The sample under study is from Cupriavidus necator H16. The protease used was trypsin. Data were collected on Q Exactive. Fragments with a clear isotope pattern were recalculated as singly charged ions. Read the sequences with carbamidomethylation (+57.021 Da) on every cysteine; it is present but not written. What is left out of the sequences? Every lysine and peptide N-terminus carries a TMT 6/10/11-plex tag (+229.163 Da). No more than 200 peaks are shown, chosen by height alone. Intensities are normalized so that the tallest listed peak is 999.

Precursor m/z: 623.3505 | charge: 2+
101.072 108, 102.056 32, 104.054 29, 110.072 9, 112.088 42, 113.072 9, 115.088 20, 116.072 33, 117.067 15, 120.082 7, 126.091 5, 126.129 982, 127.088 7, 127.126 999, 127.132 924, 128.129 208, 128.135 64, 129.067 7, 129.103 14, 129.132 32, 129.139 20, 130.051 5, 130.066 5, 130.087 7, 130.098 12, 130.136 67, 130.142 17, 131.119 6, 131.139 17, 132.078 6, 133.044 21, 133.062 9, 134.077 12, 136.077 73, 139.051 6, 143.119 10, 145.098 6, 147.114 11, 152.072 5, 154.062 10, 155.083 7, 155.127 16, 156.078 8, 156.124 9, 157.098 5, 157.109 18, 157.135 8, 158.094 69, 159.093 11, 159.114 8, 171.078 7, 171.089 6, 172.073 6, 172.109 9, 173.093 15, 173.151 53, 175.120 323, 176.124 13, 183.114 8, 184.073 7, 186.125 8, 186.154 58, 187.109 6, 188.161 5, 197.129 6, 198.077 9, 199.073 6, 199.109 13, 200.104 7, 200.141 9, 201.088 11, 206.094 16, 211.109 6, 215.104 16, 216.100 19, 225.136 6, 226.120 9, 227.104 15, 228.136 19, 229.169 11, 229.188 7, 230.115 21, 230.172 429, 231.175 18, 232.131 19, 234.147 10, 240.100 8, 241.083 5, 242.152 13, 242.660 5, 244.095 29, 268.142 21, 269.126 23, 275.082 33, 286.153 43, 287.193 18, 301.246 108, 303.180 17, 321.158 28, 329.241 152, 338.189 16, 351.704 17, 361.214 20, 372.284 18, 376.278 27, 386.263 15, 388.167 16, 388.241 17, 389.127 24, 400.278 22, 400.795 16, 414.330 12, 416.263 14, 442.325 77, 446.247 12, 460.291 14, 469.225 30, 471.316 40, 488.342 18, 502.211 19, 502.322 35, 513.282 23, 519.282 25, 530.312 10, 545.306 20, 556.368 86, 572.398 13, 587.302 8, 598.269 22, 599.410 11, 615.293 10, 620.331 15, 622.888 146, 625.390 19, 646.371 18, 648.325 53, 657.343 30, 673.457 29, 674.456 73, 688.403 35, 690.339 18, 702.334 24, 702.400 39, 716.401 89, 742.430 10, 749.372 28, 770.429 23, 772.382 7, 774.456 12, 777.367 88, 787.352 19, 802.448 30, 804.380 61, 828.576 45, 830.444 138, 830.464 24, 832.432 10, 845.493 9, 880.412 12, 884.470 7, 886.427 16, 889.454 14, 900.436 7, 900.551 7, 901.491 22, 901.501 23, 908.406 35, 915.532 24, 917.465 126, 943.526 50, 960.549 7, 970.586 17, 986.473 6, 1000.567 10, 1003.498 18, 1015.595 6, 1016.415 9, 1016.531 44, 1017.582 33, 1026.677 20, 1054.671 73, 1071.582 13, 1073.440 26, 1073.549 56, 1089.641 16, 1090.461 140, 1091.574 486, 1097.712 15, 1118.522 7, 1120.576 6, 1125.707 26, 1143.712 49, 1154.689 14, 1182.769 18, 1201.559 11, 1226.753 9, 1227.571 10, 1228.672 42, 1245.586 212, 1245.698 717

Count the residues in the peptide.
8 residues in total.

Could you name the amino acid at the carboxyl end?
Arginine, R.

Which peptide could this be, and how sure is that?
VINCNLQR
Estimated confidence: secure, 99%

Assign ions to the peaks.
| m/z | ion |
|---|---|
| 175.120 | y1 +R |
| 303.180 | y2 +Q |
| 416.263 | y3 +L |
| 530.312 | y4 +N |
| 690.339 | y5 +C |
| 804.380 | y6 +N |
| 917.465 | y7 +I |
| 329.241 | b1 +V |
| 442.325 | b2 +I |
| 556.368 | b3 +N |
| 716.401 | b4 +C |
| 830.444 | b5 +N |
| 943.526 | b6 +L |
| 1071.582 | b7 +Q |
| 157.109 | y1-18 |
| 158.094 | y1-17 |
| 286.153 | y2-17 |
| 513.282 | y4-17 |
| 787.352 | y6-17 |
| 900.436 | y7-17 |
| 301.246 | a1 |
| 414.330 | a2 |
| 688.403 | a4 |
| 802.448 | a5 |
| 915.532 | a6 |
| 1245.698 | prec |
| 388.167 | int. INC |
| 389.127 | int. NCN |
| 502.211 | int. INCN |
| 101.072 | imm(Q) |
| 112.088 | imm(R-17) |
| 133.044 | imm(C(cam)) |
| 230.172 | tag ion |
| 126.129 | reporter |
| 127.126 | reporter |
| 127.132 | reporter |
| 128.129 | reporter |
| 128.135 | reporter |
| 129.132 | reporter |
| 129.139 | reporter |
| 130.136 | reporter |
| 130.142 | reporter |
| 131.139 | reporter |
| 176.124 | y1 M+1 |
| 231.175 | tag ion M+1 |